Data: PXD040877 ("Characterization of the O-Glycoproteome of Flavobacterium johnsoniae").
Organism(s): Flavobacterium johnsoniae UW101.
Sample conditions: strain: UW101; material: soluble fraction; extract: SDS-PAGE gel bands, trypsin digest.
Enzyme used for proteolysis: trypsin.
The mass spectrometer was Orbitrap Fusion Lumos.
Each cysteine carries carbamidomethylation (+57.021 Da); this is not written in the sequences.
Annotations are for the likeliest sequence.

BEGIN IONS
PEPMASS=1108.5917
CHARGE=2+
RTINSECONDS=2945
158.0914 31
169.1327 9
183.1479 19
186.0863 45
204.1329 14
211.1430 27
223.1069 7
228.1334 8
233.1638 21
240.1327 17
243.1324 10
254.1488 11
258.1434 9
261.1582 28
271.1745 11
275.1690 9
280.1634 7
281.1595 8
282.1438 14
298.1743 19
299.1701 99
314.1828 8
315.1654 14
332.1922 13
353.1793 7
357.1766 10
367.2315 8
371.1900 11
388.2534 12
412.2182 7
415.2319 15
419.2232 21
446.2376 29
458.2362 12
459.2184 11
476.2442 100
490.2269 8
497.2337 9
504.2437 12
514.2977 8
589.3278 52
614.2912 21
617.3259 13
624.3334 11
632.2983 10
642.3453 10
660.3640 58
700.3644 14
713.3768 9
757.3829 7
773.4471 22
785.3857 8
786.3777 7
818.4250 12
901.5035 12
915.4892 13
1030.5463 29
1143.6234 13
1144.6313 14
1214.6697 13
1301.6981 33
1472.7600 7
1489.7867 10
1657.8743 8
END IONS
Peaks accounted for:
204.13  y2+ +GK
332.19  y3+ +Q
419.22  y4+ +S
476.24  y5+ +G
589.33  y6+ +I
660.36  y7+ +A
773.45  y8+ +L
901.50  y9+ +Q
1030.55  y10+ +E
1143.62  y11+ +I
1214.67  y12+ +A
1301.70  y13+ +S
1657.87  y16+ +ENL
186.09  b2+ +NA
299.17  b3+ +I
446.24  b4+ +F
915.49  b8+
314.18  y3-H2O+
315.17  y3-NH3+
458.24  y5-H2O+
459.22  y5-NH3+
281.16  b3-H2O+
282.14  b3-NH3+
785.39  b7-NH3+
158.09  a2+
271.17  a3+
228.13  int. NL
233.16  int. IF-CO
240.13  int. IGS-H2O
243.13  int. LE
258.14  int. IGS
261.16  int. IF
353.18  int. IEQ-H2O
357.18  int. LEN
371.19  int. IEQ
504.24  int. FLEN
1144.63  y11+ M+1
Suggested sequence: NAIFLENLSAIEQLAIGSQGK, very strong, 99%
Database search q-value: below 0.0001; Neutral mass: 2215.169 Da; Residues the ladder does not order: N1-A2, E6-L8, G20-K21